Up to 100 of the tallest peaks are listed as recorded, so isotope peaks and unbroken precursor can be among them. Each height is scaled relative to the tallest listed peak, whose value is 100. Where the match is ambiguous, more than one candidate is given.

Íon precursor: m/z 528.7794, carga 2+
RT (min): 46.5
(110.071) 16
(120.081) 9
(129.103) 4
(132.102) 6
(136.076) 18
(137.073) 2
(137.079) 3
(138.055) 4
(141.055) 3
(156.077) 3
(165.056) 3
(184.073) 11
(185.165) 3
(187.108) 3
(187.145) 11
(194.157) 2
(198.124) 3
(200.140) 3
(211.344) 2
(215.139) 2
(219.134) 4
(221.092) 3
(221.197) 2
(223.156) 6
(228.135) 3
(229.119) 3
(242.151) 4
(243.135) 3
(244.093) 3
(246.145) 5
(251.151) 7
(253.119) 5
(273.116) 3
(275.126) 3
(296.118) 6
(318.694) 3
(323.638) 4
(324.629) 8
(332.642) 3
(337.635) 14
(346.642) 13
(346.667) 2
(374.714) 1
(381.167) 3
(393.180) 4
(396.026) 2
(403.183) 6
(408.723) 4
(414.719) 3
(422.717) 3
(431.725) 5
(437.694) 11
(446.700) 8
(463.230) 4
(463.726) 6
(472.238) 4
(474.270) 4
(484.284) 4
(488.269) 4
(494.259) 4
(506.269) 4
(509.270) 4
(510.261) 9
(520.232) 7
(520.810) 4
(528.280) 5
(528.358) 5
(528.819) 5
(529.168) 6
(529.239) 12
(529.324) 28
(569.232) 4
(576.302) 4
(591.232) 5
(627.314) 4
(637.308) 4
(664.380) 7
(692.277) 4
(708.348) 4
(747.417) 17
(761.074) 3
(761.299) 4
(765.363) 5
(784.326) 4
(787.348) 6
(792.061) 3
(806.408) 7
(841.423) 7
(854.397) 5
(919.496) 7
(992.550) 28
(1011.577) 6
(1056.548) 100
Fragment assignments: immonium H = 110.071 | y1+ = 132.102 | a2+ = 223.156 | y2-H2O+ = 228.135 | y2-NH3+ = 229.119 | y2+ = 246.145 | b2+ = 251.151 | y3+ = 393.180 | b8++ = 463.230 | y4+ = 506.269 | b6+ = 664.380 | b7-CH4SO+ = 747.417 | y7+ = 806.408 | y8+ = 919.496 | p+ = 1056.548
Best match: HLKDGIM(+15.99)NL - 90%
Formula: C45H77N13O14S | Monoisotopic mass: 1055.5434 Da | Error: +0.8 ppm | Matched intensity: 31% | From protein: Transcription initiation factor IIA subunit 1 (GTF2A1, P52655) | Protein positions: 352-360 | Observed mass: 1055.544 Da | Stretches of unproven order: K3-G5

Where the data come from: The sample was sourced from Homo sapiens. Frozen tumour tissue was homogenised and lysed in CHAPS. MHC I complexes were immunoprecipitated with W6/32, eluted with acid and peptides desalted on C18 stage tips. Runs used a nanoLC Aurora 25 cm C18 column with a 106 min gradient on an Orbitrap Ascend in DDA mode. The workflow contained no protease digestion step. Recorded on Orbitrap Ascend.